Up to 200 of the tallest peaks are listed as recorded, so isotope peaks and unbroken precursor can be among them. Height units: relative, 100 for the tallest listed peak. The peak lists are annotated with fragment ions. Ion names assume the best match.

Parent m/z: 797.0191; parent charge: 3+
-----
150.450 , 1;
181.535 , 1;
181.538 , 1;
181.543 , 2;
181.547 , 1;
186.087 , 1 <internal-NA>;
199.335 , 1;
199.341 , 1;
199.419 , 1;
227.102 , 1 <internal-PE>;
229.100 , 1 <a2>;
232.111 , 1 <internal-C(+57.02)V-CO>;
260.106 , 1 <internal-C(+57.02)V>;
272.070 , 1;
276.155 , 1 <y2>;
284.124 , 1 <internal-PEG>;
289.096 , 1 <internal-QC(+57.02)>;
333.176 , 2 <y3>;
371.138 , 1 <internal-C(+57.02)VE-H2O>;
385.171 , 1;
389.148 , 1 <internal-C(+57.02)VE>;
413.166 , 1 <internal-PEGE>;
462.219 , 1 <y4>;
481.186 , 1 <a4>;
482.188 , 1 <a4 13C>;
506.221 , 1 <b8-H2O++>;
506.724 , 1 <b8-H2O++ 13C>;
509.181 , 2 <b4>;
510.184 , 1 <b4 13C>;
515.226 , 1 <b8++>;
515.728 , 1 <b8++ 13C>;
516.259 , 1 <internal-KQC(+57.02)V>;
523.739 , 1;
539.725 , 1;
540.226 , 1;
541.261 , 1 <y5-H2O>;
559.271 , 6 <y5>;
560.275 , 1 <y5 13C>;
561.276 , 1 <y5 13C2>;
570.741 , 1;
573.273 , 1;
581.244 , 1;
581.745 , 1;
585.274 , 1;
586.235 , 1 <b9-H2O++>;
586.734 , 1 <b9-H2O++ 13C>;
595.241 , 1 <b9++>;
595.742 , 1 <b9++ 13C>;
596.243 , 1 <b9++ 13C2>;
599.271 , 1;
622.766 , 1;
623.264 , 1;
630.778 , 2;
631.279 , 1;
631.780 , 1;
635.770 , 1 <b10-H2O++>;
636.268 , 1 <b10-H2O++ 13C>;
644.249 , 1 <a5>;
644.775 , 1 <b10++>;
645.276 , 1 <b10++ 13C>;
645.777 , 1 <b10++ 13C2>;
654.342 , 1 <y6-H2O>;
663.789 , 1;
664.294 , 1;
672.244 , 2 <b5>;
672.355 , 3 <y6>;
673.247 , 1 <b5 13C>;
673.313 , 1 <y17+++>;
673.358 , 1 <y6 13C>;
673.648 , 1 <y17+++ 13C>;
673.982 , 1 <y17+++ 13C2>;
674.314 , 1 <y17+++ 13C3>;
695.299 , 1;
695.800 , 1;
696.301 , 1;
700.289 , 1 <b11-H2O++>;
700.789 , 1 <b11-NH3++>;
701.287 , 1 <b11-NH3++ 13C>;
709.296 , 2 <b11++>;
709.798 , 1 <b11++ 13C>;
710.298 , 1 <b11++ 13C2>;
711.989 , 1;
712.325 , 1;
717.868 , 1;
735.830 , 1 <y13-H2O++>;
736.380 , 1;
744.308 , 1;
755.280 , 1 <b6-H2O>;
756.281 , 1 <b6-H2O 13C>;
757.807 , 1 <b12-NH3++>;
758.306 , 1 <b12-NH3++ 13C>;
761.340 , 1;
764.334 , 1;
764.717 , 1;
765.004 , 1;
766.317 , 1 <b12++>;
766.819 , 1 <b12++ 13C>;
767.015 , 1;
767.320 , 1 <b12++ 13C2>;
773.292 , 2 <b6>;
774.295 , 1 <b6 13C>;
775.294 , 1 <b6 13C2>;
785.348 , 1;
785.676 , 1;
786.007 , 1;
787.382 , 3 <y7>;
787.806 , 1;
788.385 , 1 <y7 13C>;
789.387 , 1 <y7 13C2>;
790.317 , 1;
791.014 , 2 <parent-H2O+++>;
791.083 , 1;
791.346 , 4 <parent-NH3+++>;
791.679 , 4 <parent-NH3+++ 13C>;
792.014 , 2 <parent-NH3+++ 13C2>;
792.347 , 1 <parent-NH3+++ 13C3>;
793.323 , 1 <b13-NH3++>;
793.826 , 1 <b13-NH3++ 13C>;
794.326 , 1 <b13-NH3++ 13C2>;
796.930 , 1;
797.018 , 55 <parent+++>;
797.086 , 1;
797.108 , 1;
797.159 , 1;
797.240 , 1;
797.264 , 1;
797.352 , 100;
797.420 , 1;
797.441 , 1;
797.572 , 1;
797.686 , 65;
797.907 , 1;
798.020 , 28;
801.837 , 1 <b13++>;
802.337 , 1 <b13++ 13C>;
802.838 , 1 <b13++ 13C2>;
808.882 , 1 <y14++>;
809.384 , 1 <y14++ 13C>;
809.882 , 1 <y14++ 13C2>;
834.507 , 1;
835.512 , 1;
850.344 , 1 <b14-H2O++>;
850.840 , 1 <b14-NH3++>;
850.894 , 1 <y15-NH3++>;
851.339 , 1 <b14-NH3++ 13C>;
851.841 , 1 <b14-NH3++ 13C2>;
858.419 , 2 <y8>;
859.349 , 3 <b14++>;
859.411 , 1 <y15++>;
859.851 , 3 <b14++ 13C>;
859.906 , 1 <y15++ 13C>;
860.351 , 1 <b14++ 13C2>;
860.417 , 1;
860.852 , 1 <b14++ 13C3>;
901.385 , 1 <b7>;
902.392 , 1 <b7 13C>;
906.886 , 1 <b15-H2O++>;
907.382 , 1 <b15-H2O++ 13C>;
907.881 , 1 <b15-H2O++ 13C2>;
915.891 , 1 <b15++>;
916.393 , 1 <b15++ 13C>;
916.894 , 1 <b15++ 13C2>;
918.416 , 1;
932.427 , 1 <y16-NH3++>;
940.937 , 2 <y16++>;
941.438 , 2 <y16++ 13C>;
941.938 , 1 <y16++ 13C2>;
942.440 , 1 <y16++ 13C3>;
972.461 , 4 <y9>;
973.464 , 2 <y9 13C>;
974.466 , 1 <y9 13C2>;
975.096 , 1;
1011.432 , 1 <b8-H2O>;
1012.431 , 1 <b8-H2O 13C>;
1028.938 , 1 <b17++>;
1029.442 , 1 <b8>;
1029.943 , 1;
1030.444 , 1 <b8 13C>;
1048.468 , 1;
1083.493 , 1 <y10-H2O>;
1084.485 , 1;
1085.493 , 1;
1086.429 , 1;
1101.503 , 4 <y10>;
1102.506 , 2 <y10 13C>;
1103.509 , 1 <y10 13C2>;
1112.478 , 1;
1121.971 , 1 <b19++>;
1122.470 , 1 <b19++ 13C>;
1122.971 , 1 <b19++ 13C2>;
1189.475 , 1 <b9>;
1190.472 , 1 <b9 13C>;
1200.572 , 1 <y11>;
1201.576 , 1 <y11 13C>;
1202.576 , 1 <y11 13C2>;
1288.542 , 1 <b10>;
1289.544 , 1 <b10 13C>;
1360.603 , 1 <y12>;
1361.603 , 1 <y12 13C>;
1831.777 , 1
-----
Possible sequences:
  C(+39.99)IDHYTKQC(+57.02)VENADLPEGEK	0.70

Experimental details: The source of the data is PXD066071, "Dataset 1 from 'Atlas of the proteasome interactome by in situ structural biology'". The sample was taken from Homo sapiens. Sample conditions: treatment: in situ SDA crosslinking with UV; fraction: SEC fraction 7. Proteins were cut into peptides with trypsin. Instrument for these spectra: Orbitrap Eclipse.